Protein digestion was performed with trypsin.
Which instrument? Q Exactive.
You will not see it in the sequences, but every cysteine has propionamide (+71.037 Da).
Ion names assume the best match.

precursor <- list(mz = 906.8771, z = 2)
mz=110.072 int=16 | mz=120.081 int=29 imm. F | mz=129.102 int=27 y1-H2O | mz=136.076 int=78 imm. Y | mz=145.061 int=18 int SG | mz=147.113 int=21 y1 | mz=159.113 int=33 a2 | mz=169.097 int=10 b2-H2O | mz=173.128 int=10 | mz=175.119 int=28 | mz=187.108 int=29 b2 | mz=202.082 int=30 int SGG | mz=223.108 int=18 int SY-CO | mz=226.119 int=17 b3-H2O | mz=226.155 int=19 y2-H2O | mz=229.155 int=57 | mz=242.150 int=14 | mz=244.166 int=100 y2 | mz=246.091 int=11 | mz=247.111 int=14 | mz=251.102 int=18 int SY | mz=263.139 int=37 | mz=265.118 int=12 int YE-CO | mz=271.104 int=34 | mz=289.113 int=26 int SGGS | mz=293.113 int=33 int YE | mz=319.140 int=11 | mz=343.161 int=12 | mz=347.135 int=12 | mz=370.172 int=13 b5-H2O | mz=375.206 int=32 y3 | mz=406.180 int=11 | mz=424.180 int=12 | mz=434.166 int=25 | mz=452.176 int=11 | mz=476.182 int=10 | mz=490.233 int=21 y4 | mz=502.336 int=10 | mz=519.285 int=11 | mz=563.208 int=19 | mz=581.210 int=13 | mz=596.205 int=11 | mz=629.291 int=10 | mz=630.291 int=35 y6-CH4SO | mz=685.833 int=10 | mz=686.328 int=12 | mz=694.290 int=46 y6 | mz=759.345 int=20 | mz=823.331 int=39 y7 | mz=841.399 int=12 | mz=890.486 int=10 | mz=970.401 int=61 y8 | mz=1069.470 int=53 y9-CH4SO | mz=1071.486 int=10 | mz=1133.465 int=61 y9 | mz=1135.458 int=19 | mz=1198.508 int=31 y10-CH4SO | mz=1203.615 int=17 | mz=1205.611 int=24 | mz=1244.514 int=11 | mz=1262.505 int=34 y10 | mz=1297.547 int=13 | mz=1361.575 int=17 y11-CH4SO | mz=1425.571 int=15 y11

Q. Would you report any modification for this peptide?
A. Yes, it carries oxidation on M12.

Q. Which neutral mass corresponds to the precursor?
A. With 1.00728 as the proton mass, (m/z − 1.00728) × 2 = 1811.740 Da.

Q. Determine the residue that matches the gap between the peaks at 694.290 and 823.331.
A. A residue mass of 129.043, that of glutamate (E), matches the observed gap of 129.041.

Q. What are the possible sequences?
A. VSGGSYEYFEGM[+15.9949]DMPK
Estimated probability: 0.99

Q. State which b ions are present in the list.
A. b2.